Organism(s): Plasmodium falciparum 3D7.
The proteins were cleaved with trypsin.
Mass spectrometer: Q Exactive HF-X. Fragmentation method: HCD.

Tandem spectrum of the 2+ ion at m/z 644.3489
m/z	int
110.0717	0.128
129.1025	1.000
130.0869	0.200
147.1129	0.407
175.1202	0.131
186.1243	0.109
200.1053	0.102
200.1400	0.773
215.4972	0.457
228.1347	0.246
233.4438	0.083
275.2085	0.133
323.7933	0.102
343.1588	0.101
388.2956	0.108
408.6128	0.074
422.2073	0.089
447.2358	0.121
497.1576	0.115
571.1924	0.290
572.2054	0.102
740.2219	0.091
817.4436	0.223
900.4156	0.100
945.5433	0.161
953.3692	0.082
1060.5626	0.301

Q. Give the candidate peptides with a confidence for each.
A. NIDKAENDLKK
Assignment confidence: 0.99
Close rivals: -

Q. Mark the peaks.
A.
y1	147.1129
y2	275.2085
y3	388.2956
y7	817.4436
y8	945.5433
y9	1060.5626
b2	228.1347
b3	343.1588
b8	900.4156
y1-H2O	129.1025
y1-NH3	130.0869
a2	200.1400

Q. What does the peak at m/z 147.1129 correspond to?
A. At m/z 147.1129 the ion is y1, which denotes the last residue (K), charge 1+.

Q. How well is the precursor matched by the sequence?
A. The theoretical value, m/z 644.3488, yields a relative error of +0.2 ppm.

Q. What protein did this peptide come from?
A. Rhoptry-associated leucine zipper-like protein 1 (PF3D7_0722200, Q8IBN1), residues 610 to 620.